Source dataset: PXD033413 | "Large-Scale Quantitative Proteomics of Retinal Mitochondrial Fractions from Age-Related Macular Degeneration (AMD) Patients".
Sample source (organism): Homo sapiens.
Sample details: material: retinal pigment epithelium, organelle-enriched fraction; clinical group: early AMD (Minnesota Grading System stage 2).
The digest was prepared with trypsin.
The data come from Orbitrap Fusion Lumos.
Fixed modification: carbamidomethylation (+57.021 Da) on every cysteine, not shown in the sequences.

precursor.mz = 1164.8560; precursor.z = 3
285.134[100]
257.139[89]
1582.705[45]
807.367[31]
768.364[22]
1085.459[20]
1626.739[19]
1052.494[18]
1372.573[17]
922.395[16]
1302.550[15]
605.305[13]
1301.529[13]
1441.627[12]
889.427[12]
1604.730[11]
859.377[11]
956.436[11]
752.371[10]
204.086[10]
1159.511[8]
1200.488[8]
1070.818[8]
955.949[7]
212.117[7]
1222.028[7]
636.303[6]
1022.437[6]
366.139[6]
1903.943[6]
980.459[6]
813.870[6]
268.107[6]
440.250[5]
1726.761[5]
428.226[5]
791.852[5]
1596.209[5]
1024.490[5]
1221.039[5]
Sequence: HFPEAGIHYPDSTTGDGKPLATDYN[Deamidated]GNCSLEK (90%)
Modifications: deamidation on N25; Formula: C151H222N40O54S; Calculated mass: 3491.5576 Da; Precursor error: -3.3 ppm; Bond coverage: 12 of 31; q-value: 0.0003; Protein: NADH dehydrogenase [ubiquinone] 1 alpha subcomplex subunit 10, mitochondrial (NDUFA10, O95299)
Ion assignments: 285.134 b2; 257.139 a2; 1582.705 y14; 807.367 y7; 1085.459 y9; 1052.494 b9; 1372.573 y12; 922.395 y8; 605.305 int(PEAGIH); 1301.529 y11; 889.427 b8; 1604.730 y30^2+; 752.371 b7; 1200.488 y10; 955.949 b18^2+; 636.303 y5; 791.852 y14^2+; 1596.209 y30-17^2+; 1221.039 y23^2+